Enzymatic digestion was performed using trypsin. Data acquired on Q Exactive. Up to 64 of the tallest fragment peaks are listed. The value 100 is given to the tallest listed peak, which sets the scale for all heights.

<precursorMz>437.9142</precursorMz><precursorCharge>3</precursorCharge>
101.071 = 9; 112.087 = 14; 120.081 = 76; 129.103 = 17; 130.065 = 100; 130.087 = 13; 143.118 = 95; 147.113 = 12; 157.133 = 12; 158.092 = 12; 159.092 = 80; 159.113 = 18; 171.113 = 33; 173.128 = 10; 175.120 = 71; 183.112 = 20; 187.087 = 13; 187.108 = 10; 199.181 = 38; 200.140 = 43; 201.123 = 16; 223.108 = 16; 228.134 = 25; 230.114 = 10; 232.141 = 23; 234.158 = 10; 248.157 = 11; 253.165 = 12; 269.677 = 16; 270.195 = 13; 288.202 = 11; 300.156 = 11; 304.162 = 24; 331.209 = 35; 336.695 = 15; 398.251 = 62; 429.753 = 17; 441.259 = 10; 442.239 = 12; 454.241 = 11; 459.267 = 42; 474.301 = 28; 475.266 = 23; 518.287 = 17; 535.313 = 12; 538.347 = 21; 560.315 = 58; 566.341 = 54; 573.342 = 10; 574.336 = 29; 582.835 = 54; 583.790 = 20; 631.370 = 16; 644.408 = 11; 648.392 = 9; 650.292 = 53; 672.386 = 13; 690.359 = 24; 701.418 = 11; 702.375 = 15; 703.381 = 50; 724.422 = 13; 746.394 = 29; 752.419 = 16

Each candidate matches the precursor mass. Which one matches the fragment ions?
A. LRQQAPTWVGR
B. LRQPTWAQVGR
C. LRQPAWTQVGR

Best fit: C
Matching b and y ions: 5 for A, 7 for B and 11 for C.

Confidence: 99%
Interpreted peaks:
  175.120 y1
  232.141 y2
  331.209 y3
  459.267 y4
  560.315 y5
  746.394 y6
  270.195 b2
  398.251 b3
  248.157 b4²⁺
  566.341 b5
  752.419 b6
  158.092 y1-NH3
  441.259 y4-H2O
  442.239 y4-NH3
  253.165 b2-NH3
  538.347 a5
  724.422 a6
  101.071 imm. Q
  112.087 imm. R-NH3
  159.092 imm. W